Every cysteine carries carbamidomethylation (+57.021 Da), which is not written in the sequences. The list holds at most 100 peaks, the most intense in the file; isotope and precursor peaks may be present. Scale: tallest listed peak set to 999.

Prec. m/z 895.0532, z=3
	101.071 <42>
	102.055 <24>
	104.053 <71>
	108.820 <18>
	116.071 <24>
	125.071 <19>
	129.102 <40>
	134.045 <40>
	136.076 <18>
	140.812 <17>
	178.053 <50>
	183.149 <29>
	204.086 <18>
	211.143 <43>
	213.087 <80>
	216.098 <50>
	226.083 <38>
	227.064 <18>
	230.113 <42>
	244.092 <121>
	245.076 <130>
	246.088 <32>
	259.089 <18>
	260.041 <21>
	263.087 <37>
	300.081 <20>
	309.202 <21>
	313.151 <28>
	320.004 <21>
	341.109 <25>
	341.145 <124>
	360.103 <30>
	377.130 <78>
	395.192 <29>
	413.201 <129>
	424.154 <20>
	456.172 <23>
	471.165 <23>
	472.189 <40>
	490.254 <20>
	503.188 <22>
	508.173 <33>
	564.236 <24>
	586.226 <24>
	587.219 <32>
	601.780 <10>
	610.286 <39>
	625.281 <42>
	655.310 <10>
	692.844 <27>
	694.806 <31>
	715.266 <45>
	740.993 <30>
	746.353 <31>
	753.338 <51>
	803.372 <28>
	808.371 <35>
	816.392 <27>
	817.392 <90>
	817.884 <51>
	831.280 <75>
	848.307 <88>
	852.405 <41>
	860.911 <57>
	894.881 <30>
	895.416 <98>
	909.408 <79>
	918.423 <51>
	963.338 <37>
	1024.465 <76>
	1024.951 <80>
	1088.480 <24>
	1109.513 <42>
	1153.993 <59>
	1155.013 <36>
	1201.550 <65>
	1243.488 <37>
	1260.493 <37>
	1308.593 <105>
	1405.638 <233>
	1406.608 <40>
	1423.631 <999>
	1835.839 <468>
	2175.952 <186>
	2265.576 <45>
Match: EEKSRSFSASQADPLSDPDQMNED [99%]
Modified residues: none
Chemical formula: C108H167N31O47S
Matched intensity: 77%
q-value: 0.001
Protein match: Pro-glucagon (GCG, P01275)
Residues: 27-50
Residues whose order the peaks leave open: K3-S10, Q11-A12, P14-L15, P18-D19
Fragment annotation: 101.071 imm. Q, 102.055 a1, 104.053 imm. M, 134.045 y1, 183.149 int PL-CO, 211.143 int PL, 213.087 int DP, 216.098 int SQ, 244.092 int DQ, 245.076 y2-H2O, 246.088 int MN, 259.089 b2, 263.087 y2, 341.145 int PDQ, 360.103 y3-NH3, 377.130 y3, 413.201 int DPLS, 456.172 int DPDQ, 503.188 int QMNE, 508.173 y4, 586.226 int PDQMN, 610.286 b11-H2O^2+, 625.281 int PLSDPD, 715.266 int PDQMNE, 808.371 b15-H2O^2+, 817.392 b15^2+, 831.280 y7-NH3, 848.307 y7, 852.405 b16-NH3^2+, 860.911 b16^2+, 909.408 b17-H2O^2+, 918.423 b17^2+, 963.338 y8, 1024.465 b19^2+, 1088.480 b20^2+, 1109.513 b10, 1153.993 b21^2+, 1243.488 y11-NH3, 1260.493 y11, 1308.593 b12, 1405.638 b13-H2O, 1406.608 b13-NH3, 1423.631 b13, 1835.839 b17, 2175.952 b20

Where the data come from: The study's record names Homo sapiens and Mus musculus. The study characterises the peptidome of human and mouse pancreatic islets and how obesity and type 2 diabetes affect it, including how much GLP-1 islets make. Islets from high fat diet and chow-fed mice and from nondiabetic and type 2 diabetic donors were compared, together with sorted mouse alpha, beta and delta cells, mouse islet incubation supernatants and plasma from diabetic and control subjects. Prep note: protease digestion skipped. Acquired on Q Exactive.